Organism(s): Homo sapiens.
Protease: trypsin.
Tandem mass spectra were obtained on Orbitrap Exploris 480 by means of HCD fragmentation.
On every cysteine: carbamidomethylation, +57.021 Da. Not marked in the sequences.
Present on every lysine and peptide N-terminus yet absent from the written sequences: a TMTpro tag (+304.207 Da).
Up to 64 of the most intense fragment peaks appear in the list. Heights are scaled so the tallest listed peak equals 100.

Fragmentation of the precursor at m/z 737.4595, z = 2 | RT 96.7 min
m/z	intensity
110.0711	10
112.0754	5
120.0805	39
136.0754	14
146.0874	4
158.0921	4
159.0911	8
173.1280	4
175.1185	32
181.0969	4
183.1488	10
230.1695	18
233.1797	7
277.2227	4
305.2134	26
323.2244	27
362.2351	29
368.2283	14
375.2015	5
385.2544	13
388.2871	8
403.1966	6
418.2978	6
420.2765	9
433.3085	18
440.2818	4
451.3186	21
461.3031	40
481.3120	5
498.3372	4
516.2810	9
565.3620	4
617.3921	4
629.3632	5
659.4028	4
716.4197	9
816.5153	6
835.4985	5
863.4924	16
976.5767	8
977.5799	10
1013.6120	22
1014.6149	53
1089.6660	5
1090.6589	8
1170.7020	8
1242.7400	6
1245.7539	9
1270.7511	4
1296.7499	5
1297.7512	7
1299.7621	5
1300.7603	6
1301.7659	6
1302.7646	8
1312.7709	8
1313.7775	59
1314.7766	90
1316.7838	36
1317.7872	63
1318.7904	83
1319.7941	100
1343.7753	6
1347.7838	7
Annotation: imm(F) 120.0805, y1-NH3+ 158.0921, y1+ 175.1185, cleaved tag 305.2134, b1+ 362.2351, y3-NH3+ 368.2283, y3+ 385.2544, PTGF internal 403.1966, a2+ 433.3085, b2+ 461.3031, y4-NH3+ 481.3120, y4+ 498.3372, PTGFI internal 516.2810, PTGFIL internal 629.3632, b4+ 659.4028, b5+ 716.4197, a6+ 835.4985, b6+ 863.4924, b7+ 976.5767, b7+ isotope 977.5799, y9+ 1013.6120, b8+ 1089.6660
Hits: {"GVPTGFILPIR": "99%"}
PTMs: only the fixed ones
Calculated mass: 1472.9040 Da
Source protein: C-1-tetrahydrofolate synthase, cytoplasmic (MTHFD1, P11586)
Protein positions: 879-889
Precursor neutral mass: 1472.904 Da